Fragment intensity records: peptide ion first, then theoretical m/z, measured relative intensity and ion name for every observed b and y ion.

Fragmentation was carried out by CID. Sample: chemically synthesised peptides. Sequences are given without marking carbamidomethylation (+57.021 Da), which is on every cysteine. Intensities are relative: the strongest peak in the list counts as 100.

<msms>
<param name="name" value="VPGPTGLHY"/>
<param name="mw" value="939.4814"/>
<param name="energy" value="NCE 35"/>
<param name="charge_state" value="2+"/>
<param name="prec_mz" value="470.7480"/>
<productMz>182.081 197.128 245.126 254.150 319.140 344.177 351.203 372.687 380.211 421.214 432.224 452.250 489.246 509.272 590.293 622.356 687.346 744.367 759.415 841.420</productMz>
<y>7 3 1 1 2 2 1 5 24 100 1 4 2 1 2 5 4 16 7 4</y>
<annotation>"y1" "b2" "y4++" "b3" "y2" "y6++" "b4" "y7++" "b8++" "y8++" "y3" "b5" "y4" "b6" "y5" "b7" "y6" "y7" "b8" "y8"</annotation>
</msms>

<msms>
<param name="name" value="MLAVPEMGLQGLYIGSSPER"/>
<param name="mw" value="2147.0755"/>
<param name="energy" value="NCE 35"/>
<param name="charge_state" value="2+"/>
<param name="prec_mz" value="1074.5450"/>
<productMz>316.169 401.214 415.237 488.246 512.290 575.278 632.300 641.333 660.351 745.384 754.382 772.373 829.395 867.430 908.447 916.964 942.479 952.483 1009.025 1021.531 1078.553 1127.559 1206.611 1240.643 1319.695 1376.717 1403.706 1507.757 1516.790 1573.812 1636.800 1660.844 1733.853 1747.876 1832.921 1903.958 1973.971</productMz>
<y>4 4 6 4 1 3 23 1 1 12 2 4 1 100 19 18 5 3 1 2 3 2 10 9 3 12 8 4 13 2 1 3 57 3 1 1 1</y>
<annotation>"b3" "y3" "b4" "y4" "b5" "y5" "y6" "b6" "y12++" "y7" "y14++" "b7" "b8" "y16++" "y8" "y17++" "b9" "y18++" "y19++" "y9" "y10" "b11" "y11" "b12" "y12" "y13" "b13" "y14" "b14" "b15" "y15" "b16" "y16" "b17" "y17" "y18" "b19"</annotation>
</msms>

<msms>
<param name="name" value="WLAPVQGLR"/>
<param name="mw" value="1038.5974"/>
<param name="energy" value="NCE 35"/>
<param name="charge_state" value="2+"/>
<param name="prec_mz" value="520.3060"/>
<productMz>175.119 237.145 286.679 288.203 300.171 335.206 345.224 371.208 427.266 468.261 473.283 567.329 572.352 669.404 695.388 740.441 752.409 853.525 865.493</productMz>
<y>1 1 1 1 45 3 3 62 1 1 2 1 1 77 1 100 1 3 1</y>
<annotation>"y1" "y4++" "y5++" "y2" "b2" "y6++" "y3" "b3" "y8++" "b4" "y4" "b5" "y5" "y6" "b6" "y7" "b7" "y8" "b8"</annotation>
</msms>

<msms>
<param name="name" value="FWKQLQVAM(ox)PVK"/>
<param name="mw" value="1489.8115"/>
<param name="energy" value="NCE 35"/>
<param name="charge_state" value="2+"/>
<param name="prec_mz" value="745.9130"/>
<productMz>246.181 334.155 343.234 416.229 451.262 462.250 490.269 501.282 515.292 561.307 579.339 590.309 623.326 660.375 672.379 672.860 703.393 788.433 831.451 901.518 930.520 1001.557 1029.576 1148.592 1157.671 1344.713</productMz>
<y>1 30 39 1 2 8 27 1 2 37 100 41 4 32 26 26 26 40 14 63 25 30 83 39 24 10</y>
<annotation>"y2" "b2" "y3" "b6++" "y8++" "b3" "y4" "b8++" "y9++" "y5" "y10++" "b4" "b10++" "y6" "y11++" "b11++" "b5" "y7" "b6" "y8" "b7" "b8" "y9" "b9" "y10" "b11"</annotation>
</msms>

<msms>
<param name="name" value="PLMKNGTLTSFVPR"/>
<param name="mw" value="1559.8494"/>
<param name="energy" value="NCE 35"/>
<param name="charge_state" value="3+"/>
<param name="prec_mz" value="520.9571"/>
<productMz>175.119 186.124 211.144 235.643 272.172 303.174 321.176 342.185 353.698 371.240 371.699 410.240 428.241 478.765 489.274 518.309 546.296 584.323 605.341 610.343 641.344 645.350 675.864 693.876 706.388 732.406 742.392 819.472 855.476 920.520 956.523 977.541 1043.555 1091.584 1190.624</productMz>
<y>9 2 15 3 26 8 2 8 10 41 41 15 18 23 4 4 2 3 84 14 4 7 100 4 51 24 9 5 20 1 7 1 1 1 1</y>
<annotation>"y1" "y3++" "b2" "b4++" "y2" "y5++" "b6++" "b3" "y6++" "y3" "b7++" "y7++" "b8++" "b9++" "y9++" "y4" "y10++" "b5" "y5" "y11++" "b6" "b12++" "y12++" "b13++" "y6" "y13++" "b7" "y7" "b8" "y8" "b9" "y9" "b10" "y10" "b11"</annotation>
</msms>

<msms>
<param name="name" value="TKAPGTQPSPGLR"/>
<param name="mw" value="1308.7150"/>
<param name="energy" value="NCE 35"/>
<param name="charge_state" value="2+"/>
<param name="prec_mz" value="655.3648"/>
<productMz>230.150 278.658 288.203 301.187 313.685 345.224 377.714 391.214 398.240 428.238 442.277 455.261 483.256 505.275 511.767 529.309 540.793 556.309 568.309 604.841 626.362 684.367 754.421 781.420 855.468 868.452 912.490 965.505 1009.543 1022.527 1080.580 1135.611</productMz>
<y>14 1 1 20 1 1 1 1 1 1 5 3 1 52 1 2 56 3 1 4 41 9 7 1 4 3 5 1 100 1 32 2</y>
<annotation>"b2" "b6++" "y2" "b3" "y6++" "y3" "y7++" "b8++" "b4" "y8++" "y4" "b5" "b10++" "y10++" "b11++" "y5" "y11++" "b6" "b12++" "y12++" "y6" "b7" "y7" "b8" "y8" "b9" "y9" "b10" "y10" "b11" "y11" "b12"</annotation>
</msms>

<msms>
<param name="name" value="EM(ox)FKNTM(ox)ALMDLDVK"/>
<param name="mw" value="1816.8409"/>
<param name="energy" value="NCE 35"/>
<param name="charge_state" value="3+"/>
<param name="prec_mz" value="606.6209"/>
<productMz>181.108 246.181 277.085 295.163 360.683 361.208 384.173 417.225 424.154 452.744 457.691 474.292 493.210 549.752 552.249 576.786 589.319 615.272 633.807 666.292 672.785 697.855 720.360 729.327 767.339 771.389 786.841 833.444 836.375 844.906 904.481 914.375 985.412 1051.516 1098.496 1152.564 1229.536 1266.607 1572.674</productMz>
<y>1 9 2 1 6 7 1 9 2 5 4 9 12 16 3 9 60 2 2 3 3 9 100 4 4 28 7 22 6 2 23 6 3 1 1 1 1 1 1</y>
<annotation>"y3++" "y2" "b2" "y5++" "y6++" "y3" "b6++" "y7++" "b3" "y8++" "b7++" "y4" "b8++" "b9++" "b4" "y10++" "y5" "b10++" "y11++" "b5" "b11++" "y12++" "y6" "b12++" "b6" "y13++" "b13++" "y7" "b14++" "y14++" "y8" "b7" "b8" "y9" "b9" "y10" "b10" "y11" "b13"</annotation>
</msms>

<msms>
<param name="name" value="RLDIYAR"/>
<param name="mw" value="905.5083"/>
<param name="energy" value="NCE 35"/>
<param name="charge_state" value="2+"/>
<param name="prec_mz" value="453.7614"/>
<productMz>175.119 246.156 249.655 261.655 270.192 319.169 331.187 366.706 385.219 409.219 498.303 522.303 637.330 661.367 732.404 750.414</productMz>
<y>21 2 1 1 6 1 1 1 91 7 17 100 21 27 37 25</y>
<annotation>"y1" "y2" "b4++" "y4++" "b2" "y5++" "b5++" "b6++" "b3" "y3" "b4" "y4" "y5" "b5" "b6" "y6"</annotation>
</msms>

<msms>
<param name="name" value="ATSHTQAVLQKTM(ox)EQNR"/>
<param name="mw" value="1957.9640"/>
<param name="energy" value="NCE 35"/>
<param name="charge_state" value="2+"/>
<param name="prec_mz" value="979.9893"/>
<productMz>289.162 397.183 417.220 455.243 498.231 519.272 546.263 582.296 583.320 626.289 631.830 633.844 693.298 697.326 707.361 731.378 781.901 794.346 796.395 850.431 893.947 909.479 922.441 944.471 1037.537 1050.500 1163.584 1165.632 1262.652 1266.680 1333.689 1413.715 1461.748 1542.758 1562.796 1670.817 1699.854 1784.860 1786.886</productMz>
<y>3 11 24 2 19 2 18 7 2 19 1 1 42 38 2 19 18 79 98 31 37 64 81 12 60 59 100 54 42 7 36 9 27 13 17 2 1 5 3</y>
<annotation>"y2" "b4" "y3" "b9++" "b5" "b10++" "y4" "y9++" "b11++" "b6" "y10++" "b12++" "y5" "b7" "b13++" "y12++" "y13++" "y6" "b8" "y14++" "y15++" "b9" "y7" "y16++" "b10" "y8" "y9" "b11" "y10" "b12" "y11" "b13" "y12" "b14" "y13" "b15" "y14" "b16" "y15"</annotation>
</msms>

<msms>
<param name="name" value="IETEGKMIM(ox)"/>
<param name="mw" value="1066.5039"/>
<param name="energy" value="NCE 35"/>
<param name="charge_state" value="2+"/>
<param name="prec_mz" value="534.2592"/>
<productMz>166.053 243.134 279.137 298.151 329.674 344.182 395.194 410.178 413.196 451.736 473.224 477.717 530.246 538.273 595.294 658.341 724.337 789.381 825.384 902.465 954.427</productMz>
<y>6 37 4 1 1 6 1 2 11 3 6 3 1 1 17 2 12 5 100 19 3</y>
<annotation>"y1" "b2" "y2" "y5++" "b6++" "b3" "b7++" "y3" "y7++" "b8++" "b4" "y8++" "b5" "y4" "y5" "b6" "y6" "b7" "y7" "b8" "y8"</annotation>
</msms>

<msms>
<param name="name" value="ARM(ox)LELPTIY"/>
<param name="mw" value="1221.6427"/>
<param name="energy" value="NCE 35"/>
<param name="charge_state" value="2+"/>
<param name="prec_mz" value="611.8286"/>
<productMz>182.081 295.165 309.157 375.181 396.213 414.226 464.750 488.265 493.266 521.292 576.310 606.350 617.308 730.392 735.392 827.444 848.476 928.492 995.512 1041.576</productMz>
<y>3 8 1 1 1 2 12 3 63 100 2 2 6 65 1 2 1 15 1 10</y>
<annotation>"y1" "y2" "b5++" "b3" "y3" "b7++" "b8++" "b4" "y4" "b9++" "y9++" "y5" "b5" "b6" "y6" "b7" "y7" "b8" "y8" "b9"</annotation>
</msms>

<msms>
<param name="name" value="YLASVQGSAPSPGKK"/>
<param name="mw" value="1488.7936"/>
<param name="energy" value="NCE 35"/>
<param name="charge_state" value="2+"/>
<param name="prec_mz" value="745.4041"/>
<productMz>275.208 277.155 332.229 348.192 386.222 414.732 429.282 435.224 478.762 516.314 528.296 534.292 571.812 607.330 613.367 662.351 663.872 684.404 719.372 771.436 806.404 828.457 877.441 956.516 974.494 1055.584 1061.526 1142.616 1158.579 1213.654 1215.600 1326.738 1343.695</productMz>
<y>2 15 16 7 3 3 39 7 7 24 5 6 34 67 67 11 11 26 4 24 3 100 9 90 1 27 10 28 2 22 3 3 12</y>
<annotation>"y2" "b2" "y3" "b3" "y8++" "y9++" "y4" "b4" "y10++" "y5" "y11++" "b5" "y12++" "y13++" "y6" "b6" "y14++" "y7" "b7" "y8" "b8" "y9" "b9" "y10" "b10" "y11" "b11" "y12" "b12" "y13" "b13" "y14" "b14"</annotation>
</msms>

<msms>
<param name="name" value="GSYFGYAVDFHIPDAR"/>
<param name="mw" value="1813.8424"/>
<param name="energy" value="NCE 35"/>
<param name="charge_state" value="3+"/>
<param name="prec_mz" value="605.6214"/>
<productMz>175.119 181.095 229.622 246.156 286.164 308.124 354.693 361.183 428.227 455.193 458.236 485.741 512.214 535.275 570.793 571.320 622.772 652.325 675.277 680.836 708.379 746.314 754.370 785.354 820.873 845.383 855.447 879.418 960.410 970.474 1107.478 1244.537 1357.621 1360.664</productMz>
<y>1 1 1 12 1 5 1 1 10 9 4 7 3 6 10 12 1 10 3 100 1 2 76 9 1 3 1 1 1 1 1 1 1 1</y>
<annotation>"y1" "y3++" "y4++" "y2" "y5++" "b3" "y6++" "y3" "y7++" "b4" "y4" "y8++" "b5" "y9++" "y10++" "y5" "b11++" "y11++" "b6" "y12++" "y6" "b7" "y13++" "b14++" "b15++" "b8" "y7" "y15++" "b9" "y8" "b10" "b11" "b12" "y12"</annotation>
</msms>

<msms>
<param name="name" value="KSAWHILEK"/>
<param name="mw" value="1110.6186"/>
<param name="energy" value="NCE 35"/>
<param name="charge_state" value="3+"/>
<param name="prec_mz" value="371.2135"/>
<productMz>144.089 147.113 195.123 216.134 237.129 251.665 276.155 287.171 305.658 320.195 362.200 389.239 413.235 418.742 448.753 473.251 483.264 492.269 502.324 610.310 639.382 723.394 825.462 836.478 896.499</productMz>
<y>1 12 1 1 1 5 3 1 15 4 6 25 9 5 16 1 20 100 28 5 5 1 2 1 1</y>
<annotation>"b3++" "y1" "y3++" "b2" "b4++" "y4++" "y2" "b3" "b5++" "y5++" "b6++" "y3" "y6++" "b7++" "y7++" "b4" "b8++" "y8++" "y4" "b5" "y5" "b6" "y6" "b7" "y7"</annotation>
</msms>